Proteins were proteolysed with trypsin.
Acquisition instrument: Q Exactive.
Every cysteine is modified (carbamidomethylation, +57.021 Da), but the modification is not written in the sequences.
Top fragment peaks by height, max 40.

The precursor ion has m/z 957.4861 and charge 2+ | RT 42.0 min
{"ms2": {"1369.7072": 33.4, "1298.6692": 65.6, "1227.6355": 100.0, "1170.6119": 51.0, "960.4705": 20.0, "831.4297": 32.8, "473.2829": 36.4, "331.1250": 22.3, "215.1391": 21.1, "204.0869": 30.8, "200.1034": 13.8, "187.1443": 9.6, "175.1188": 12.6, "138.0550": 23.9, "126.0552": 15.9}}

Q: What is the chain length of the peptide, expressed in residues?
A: Number of residues: 18.

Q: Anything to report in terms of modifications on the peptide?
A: No, none to report.

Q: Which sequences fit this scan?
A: LTSDQAAGPLETQEGLQR (99%)

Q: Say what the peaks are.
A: 175.1188: y1 | 187.1443: a2 | 200.1034: int(QA) | 215.1391: b2 | 331.1250: int(SDQ) | 473.2829: y4 | 831.4297: y7 | 960.4705: y8 | 1170.6119: y10 | 1227.6355: y11 | 1298.6692: y12 | 1369.7072: y13

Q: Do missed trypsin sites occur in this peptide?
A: There are none.

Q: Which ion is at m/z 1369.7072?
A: m/z 1369.7072 is assigned as y13, that is, the last 13 residues (AAGPLETQEGLQR), charge 1+.